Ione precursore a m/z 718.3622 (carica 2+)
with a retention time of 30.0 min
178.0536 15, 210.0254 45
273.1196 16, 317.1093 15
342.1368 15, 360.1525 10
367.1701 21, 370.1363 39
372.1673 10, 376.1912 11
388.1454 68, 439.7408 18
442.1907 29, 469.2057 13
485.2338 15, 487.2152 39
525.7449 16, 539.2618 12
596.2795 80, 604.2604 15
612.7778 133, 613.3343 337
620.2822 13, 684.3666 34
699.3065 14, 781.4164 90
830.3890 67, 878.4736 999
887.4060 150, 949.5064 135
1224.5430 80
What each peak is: 613.3343 -> y6 | 684.3666 -> y7 +A | 781.4164 -> y8 +P | 878.4736 -> y9 +P | 439.7408 -> y9^2+ | 949.5064 -> y10 +A | 317.1093 -> b4 | 388.1454 -> b5 +A | 487.2152 -> b6 +V | 370.1363 -> b5-18 | 469.2057 -> b6-18 | 360.1525 -> a5 | 273.1196 -> SGGA internal
Peptide: DSGGAVAPPAPGPQSK (prob. 0.90)
Modifications: none | Calculated mass: 1434.7103 Da | Intensity explained: 71% | Backbone bonds with an ion: 7 of 15 | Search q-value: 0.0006 | Source protein: Protein kinase domain-containing protein (CHLRE_03g176400v5, A0A2K3DXF0) | Residues: 10-25 | Species: Chlamydomonas reinhardtii | Residues whose order the peaks leave open: D1-G4, P11-K16

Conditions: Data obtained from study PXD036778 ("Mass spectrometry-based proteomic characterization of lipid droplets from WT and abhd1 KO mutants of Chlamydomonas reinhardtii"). Organism: Chlamydomonas reinhardtii. Protein cleavage by trypsin. Measured on Q Exactive HF.